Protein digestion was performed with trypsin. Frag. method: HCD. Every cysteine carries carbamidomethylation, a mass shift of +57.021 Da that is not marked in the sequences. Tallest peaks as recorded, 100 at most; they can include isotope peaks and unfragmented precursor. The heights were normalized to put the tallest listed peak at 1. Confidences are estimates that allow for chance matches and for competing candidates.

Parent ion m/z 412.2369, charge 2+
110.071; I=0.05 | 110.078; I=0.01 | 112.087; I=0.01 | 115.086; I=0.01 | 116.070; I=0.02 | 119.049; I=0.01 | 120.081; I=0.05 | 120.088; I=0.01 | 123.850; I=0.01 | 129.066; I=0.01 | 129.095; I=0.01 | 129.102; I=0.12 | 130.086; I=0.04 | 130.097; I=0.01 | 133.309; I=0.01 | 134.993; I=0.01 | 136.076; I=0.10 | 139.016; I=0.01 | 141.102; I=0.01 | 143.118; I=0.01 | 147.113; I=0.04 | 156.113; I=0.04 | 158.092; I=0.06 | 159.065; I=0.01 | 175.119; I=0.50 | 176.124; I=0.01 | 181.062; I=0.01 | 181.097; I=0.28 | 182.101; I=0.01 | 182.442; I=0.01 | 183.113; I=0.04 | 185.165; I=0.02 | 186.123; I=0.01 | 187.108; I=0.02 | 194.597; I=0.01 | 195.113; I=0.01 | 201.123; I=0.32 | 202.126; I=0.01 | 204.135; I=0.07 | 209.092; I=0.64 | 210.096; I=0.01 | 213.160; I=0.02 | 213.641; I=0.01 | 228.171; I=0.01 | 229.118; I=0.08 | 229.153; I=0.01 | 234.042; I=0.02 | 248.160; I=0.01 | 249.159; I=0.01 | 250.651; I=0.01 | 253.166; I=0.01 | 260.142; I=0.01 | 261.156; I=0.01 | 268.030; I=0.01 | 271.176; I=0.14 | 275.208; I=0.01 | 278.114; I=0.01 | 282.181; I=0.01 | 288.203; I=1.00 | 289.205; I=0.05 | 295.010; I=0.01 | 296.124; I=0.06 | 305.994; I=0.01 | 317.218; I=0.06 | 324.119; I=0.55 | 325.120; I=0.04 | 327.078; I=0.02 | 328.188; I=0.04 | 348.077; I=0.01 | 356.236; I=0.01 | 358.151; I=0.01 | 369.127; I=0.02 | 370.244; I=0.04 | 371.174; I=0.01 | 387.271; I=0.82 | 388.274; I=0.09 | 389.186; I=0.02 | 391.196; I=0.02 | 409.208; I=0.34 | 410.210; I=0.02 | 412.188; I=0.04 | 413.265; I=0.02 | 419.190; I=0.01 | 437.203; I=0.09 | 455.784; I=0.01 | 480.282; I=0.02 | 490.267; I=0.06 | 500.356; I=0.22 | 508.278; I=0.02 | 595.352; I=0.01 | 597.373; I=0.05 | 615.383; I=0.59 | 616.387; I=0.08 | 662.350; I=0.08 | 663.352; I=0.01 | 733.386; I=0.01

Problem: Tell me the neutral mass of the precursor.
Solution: Computed: 822.459 Da. Method: (m/z − 1.00728) × 2.

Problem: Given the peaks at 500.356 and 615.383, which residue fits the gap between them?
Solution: Difference 115.027, in line with aspartate (D) (residue mass 115.027).

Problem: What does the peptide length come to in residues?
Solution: 7 amino acid residues.

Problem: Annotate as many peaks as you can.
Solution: 175.119 y1, 288.203 y2, 387.271 y3, 500.356 y4, 615.383 y5, 209.092 b2, 324.119 b3, 437.203 b4, 158.092 y1-17, 271.176 y2-17, 370.244 y3-17, 597.373 y5-18, 419.190 b4-18, 181.097 a2, 296.124 a3, 409.208 a4, 185.165 int LV-28, 201.123 int DL-28, 213.160 int LV, 229.118 int DL, 328.188 int DLV, 112.087 immonium R-17, 176.124 y1 isotope, 182.101 a2 isotope, 202.126 int DL-28 isotope, 210.096 b2 isotope, 289.205 y2 isotope, 325.120 b3 isotope, 388.274 y3 isotope, 410.210 a4 isotope, 616.387 y5 isotope

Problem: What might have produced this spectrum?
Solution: (pyro)-QPDLVLR
How sure: secure

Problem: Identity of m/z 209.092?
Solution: The ion at m/z 209.092 is b2, corresponding to the first 2 residues (QP), charge 1+.

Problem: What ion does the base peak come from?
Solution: What appears at m/z 288.203 is y2, namely the last 2 residues (LR), charge 1+.

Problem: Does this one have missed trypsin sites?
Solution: Count: 0.

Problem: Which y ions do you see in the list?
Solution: y1, y2, y3, y4 and y5.